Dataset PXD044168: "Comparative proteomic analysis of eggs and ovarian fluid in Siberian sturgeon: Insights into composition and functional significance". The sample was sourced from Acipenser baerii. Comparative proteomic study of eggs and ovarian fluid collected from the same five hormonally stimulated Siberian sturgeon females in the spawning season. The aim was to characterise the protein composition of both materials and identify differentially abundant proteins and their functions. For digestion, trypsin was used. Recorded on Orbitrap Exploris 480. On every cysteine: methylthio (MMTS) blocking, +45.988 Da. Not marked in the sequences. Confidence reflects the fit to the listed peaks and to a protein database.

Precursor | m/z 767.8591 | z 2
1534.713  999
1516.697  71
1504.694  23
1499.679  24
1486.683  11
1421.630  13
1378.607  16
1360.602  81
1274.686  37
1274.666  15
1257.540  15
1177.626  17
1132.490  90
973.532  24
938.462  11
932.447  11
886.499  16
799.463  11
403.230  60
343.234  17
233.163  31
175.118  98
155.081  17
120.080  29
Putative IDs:
  LFGQEVSFSDIDR with a sodium ion in place of a proton (+21.982 Da) (unlocalised) (40%)
Measured neutral mass: 1533.704 Da
Assignments: imm. F at 120.080 | y1 at 175.118 | a2 at 233.163 | y3 at 403.230 | y8 at 938.462 | b10 at 1132.490 | y11-NH3 at 1257.540 | b12 at 1360.602 | y12 at 1421.630 | parent at 1534.713